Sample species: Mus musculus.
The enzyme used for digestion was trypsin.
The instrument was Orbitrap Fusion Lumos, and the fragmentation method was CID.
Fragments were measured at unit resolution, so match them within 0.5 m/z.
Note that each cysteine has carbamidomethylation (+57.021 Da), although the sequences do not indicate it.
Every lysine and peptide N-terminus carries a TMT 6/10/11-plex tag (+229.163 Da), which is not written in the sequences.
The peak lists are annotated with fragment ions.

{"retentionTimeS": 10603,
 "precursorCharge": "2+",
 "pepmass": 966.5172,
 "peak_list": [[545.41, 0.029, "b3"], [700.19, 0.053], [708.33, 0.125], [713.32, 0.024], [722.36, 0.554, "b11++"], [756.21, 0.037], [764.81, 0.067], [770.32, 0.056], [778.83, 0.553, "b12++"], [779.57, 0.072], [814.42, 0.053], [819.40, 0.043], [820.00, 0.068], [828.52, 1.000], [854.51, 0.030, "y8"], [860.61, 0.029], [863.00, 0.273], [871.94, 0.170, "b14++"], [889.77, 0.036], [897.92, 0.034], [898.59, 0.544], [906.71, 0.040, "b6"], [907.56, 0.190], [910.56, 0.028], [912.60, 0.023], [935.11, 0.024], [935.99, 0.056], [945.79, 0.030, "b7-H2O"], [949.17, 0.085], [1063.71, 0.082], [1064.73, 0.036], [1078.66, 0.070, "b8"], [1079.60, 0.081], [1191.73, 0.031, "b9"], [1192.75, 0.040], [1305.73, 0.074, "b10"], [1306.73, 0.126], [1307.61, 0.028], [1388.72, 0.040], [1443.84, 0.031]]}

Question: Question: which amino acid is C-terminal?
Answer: Threonine, T.

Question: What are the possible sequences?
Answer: LTTPTYGDLNHLVSAT
Est. probability: 99%
Runners-up: none